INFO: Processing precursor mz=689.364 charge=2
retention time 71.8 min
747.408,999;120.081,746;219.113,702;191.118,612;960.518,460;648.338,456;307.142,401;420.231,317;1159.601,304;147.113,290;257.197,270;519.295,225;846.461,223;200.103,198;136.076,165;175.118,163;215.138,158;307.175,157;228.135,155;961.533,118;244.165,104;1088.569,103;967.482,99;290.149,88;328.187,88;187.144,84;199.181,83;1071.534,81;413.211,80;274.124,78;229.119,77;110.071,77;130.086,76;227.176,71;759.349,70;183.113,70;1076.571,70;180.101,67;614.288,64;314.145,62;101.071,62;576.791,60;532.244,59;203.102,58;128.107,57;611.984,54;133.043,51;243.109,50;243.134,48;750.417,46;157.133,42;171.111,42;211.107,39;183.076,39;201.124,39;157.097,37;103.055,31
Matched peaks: 147.11 (y1); 307.14 (y2); 420.23 (y3); 519.30 (y4); 648.34 (y5); 747.41 (y6); 846.46 (y7); 960.52 (y8); 1088.57 (y9); 1159.60 (y10); 219.11 (b2); 290.15 (b3); 532.24 (b5); 130.09 (y1-NH3); 1071.53 (y9-NH3); 614.29 (b6-NH3); 191.12 (a2); 200.10 (internal AQ); 201.12 (internal VE-CO); 211.11 (internal VE-H2O); 229.12 (internal VE); 243.11 (internal QN); 274.12 (internal LC(+57.02)); 314.15 (internal AQN); 328.19 (internal VVE); 413.21 (internal AQNV); 101.07 (imm. Q); 120.08 (imm. F); 133.04 (imm. C(cam))
Match: AFAQNVVEVLC(+57.02)K (99%)
Formula: C61H100N16O18S
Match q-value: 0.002
Measured neutral mass: 1376.713 Da
Peptide ends: one end was not made by the enzyme
Residues whose order the peaks leave open: A1-F2

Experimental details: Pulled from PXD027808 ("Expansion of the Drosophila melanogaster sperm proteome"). Organism(s): Drosophila melanogaster. Sample details: strain: w1118; material: sperm from seminal vesicles; time: 7 days old; medium: cornmeal medium. Proteolysis: trypsin. Source instrument: Q Exactive.